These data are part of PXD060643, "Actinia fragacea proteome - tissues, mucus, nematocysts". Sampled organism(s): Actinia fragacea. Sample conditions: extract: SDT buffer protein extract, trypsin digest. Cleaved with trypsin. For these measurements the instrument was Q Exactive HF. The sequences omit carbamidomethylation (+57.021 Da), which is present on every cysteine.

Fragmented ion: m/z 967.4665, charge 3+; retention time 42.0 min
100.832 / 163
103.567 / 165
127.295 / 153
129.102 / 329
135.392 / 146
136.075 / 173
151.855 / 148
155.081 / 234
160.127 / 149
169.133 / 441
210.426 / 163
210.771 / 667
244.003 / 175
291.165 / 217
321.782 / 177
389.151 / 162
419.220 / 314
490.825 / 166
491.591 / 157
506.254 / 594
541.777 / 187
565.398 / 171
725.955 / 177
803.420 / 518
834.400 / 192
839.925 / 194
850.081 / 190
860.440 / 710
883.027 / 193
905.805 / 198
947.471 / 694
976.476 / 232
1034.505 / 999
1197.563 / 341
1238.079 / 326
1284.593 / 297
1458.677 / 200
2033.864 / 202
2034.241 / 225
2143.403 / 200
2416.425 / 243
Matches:
1) ATGPVGADFKPLSSNSSSYSSGPTVSGASGK (confidence 90%)
Modified residues: none; Elemental formula: C123H194N34O47; Theoretical neutral mass: 2899.3836 Da; Explained intensity: 51%; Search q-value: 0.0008; Source protein: BUB3-interacting and GLEBS motif-containing protein ZNF207-like (LOC116304245, A0A6P8IRP3)
Fragment matches: 291.165 y3, 419.220 y5, 506.254 y6, 803.420 y9, 860.440 y10, 947.471 y11, 1034.505 y12, 1197.563 y13, 1284.593 y14, 1458.677 y16, 1238.079 y26++, 129.102 y1-H2O, 155.081 b2-H2O, 136.075 imm(Y)